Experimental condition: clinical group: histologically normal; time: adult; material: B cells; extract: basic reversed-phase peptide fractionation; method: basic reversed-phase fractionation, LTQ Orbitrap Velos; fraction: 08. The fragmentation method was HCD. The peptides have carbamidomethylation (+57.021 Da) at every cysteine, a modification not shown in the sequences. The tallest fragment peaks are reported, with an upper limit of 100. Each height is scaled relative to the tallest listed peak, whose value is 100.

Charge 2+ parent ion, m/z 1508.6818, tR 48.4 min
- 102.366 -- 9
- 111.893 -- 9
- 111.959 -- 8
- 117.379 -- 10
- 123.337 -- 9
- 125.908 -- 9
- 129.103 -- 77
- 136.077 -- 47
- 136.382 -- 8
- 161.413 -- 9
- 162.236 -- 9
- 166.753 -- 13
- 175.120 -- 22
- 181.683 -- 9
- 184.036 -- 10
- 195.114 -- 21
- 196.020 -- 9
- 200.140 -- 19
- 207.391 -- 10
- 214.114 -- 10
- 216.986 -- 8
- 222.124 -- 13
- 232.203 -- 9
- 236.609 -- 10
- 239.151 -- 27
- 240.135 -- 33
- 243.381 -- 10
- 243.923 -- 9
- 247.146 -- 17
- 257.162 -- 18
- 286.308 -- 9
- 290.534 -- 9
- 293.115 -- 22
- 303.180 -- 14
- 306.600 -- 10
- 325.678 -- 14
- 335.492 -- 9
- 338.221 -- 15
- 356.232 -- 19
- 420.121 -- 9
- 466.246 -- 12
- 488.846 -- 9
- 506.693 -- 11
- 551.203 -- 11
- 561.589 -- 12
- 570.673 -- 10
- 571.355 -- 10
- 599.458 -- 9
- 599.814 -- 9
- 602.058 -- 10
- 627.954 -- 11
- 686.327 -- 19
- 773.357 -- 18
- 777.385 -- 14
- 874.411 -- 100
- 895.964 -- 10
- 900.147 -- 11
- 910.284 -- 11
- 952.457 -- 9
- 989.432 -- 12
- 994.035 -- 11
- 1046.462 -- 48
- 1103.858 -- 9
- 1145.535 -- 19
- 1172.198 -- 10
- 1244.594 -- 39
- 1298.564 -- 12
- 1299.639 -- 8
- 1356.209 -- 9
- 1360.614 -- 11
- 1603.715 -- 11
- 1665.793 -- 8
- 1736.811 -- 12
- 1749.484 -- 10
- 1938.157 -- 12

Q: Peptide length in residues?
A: 26 residues long.

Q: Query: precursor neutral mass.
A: Using (m/z − 1.00728) × 2, the mass is 3015.349 Da.

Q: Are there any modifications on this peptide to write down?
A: No reportable modification.

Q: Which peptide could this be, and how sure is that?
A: KQVYEEEYGSSLEDDVVGDTSGYYQR (99%)

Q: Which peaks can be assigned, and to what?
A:
immonium Y 136.077
y1 175.120
b2-18 239.151
b2-17 240.135
b2 257.162
int YE 293.115
y2 303.180
b3-18 338.221
b3 356.232
y3 466.246
int YEEE 551.203
y5 686.327
y6 773.357
b6 777.385
y7 874.411
y8 989.432
y9 1046.462
y10 1145.535
y11 1244.594
y14 1603.715

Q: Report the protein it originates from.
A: Annexin A5 (ANXA5, P08758), residues 126 to 151.

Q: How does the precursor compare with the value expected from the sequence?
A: Calculated m/z: 1508.6702; error: +7.7 ppm.